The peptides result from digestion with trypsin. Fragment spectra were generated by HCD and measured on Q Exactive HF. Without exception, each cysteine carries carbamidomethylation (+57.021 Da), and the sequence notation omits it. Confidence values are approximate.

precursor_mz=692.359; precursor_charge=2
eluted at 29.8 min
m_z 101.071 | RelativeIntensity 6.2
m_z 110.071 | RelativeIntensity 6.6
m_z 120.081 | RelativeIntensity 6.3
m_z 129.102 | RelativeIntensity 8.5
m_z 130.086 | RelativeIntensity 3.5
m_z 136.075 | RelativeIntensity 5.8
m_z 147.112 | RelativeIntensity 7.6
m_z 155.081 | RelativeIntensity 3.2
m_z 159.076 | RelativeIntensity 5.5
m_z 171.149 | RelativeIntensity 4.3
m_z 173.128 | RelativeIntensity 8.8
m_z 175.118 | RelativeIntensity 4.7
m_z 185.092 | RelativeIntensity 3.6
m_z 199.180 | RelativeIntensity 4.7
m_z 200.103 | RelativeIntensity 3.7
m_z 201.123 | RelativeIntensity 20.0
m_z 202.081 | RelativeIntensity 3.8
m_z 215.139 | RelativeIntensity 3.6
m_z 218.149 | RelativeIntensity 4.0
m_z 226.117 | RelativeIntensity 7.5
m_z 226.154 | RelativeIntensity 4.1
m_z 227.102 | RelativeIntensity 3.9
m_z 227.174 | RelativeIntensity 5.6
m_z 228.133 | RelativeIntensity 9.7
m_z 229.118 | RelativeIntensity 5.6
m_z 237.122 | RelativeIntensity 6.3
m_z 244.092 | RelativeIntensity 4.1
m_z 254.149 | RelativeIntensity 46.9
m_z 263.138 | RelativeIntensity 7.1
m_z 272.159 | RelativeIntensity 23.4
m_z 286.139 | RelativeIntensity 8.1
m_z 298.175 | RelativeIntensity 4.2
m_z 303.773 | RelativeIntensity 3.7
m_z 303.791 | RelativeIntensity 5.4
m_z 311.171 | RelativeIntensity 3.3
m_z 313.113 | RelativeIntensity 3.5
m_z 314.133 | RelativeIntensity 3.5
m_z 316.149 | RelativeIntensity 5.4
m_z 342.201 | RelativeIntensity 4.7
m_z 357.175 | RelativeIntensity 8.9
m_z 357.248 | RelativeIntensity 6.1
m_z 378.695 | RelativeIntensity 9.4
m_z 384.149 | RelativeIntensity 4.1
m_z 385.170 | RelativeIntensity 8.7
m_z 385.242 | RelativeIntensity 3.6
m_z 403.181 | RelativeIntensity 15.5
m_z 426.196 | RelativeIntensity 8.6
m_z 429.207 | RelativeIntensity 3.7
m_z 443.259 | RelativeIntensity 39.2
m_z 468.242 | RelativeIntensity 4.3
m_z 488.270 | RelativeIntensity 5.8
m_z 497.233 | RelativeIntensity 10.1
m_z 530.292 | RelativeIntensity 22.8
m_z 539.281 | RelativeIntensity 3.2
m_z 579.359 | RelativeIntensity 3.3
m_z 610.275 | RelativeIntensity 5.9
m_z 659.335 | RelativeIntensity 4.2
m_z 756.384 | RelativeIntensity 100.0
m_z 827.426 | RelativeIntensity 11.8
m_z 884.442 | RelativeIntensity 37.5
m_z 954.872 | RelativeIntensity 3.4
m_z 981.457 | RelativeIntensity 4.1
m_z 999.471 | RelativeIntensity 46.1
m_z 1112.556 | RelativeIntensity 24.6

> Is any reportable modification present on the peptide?
No, none.

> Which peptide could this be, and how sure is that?
ASIIDGAPESPQAK
Est. probability: 0.99

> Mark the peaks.
y(1) (147.112); y(2) (218.149); y(4) (443.259); y(5) (530.292); y(6) (659.335); y(7) (756.384); y(7)(2+) (378.695); y(8) (827.426); y(9) (884.442); y(10) (999.471); y(11) (1112.556); b(2) (159.076); b(3) (272.159); b(4) (385.242); y(1)-H2O (129.102); y(1)-NH3 (130.086); y(2)-NH3 (201.123); y(10)-H2O (981.457); b(3)-H2O (254.149); b(6)-H2O (539.281); a(4) (357.248); internal-SP (185.092); internal-II-CO (199.180); internal-QA (200.103); internal-PQ (226.117); internal-PE (227.102); internal-II (227.174); internal-ID (229.118); internal-DGA (244.092); internal-IDG (286.139); internal-PES (314.133); internal-IID (342.201); internal-IDGA (357.175); internal-APES (385.170); imm Q (101.071)

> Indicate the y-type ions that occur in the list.
y1, y2, y4, y5, y6, y7, y8, y9, y10 and y11.

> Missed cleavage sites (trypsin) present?
There are none.